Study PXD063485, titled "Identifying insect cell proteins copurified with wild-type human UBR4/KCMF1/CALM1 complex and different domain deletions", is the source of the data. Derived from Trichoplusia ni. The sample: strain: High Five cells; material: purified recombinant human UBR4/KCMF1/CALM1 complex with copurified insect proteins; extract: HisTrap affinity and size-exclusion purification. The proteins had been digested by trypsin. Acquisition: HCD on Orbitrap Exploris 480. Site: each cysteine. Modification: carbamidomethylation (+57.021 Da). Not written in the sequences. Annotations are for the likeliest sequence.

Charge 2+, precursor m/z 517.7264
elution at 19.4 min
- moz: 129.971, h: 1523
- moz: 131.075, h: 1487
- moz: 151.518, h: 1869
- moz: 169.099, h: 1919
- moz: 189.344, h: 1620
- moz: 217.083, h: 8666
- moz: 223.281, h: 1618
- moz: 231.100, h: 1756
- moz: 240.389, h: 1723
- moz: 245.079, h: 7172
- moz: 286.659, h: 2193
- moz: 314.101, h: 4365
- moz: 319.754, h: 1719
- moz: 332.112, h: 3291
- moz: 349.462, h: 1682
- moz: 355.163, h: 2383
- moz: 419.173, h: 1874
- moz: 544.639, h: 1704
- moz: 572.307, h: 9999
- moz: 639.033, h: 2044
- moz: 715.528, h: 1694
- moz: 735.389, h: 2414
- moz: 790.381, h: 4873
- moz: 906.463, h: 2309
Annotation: 572.307 [y6] | 217.083 [a2] | 245.079 [b2] | 790.381 [y8] | 314.101 [b3-H2O] | 332.112 [b3] | 355.163 [int(PADA)] | 286.659 [y6(2+)] | 169.099 [int(PA)]
First choice: DESMPADAAK (90%)
Chemical formula: C41H67N11O18S
Calculated monoisotopic mass: 1033.4386 Da
Share of listed intensity explained: 62%
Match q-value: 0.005
Taxon: Trichoplusia ni
Neutral mass: 1033.438 Da
Stretches of unproven order: D1-E2, P5-K10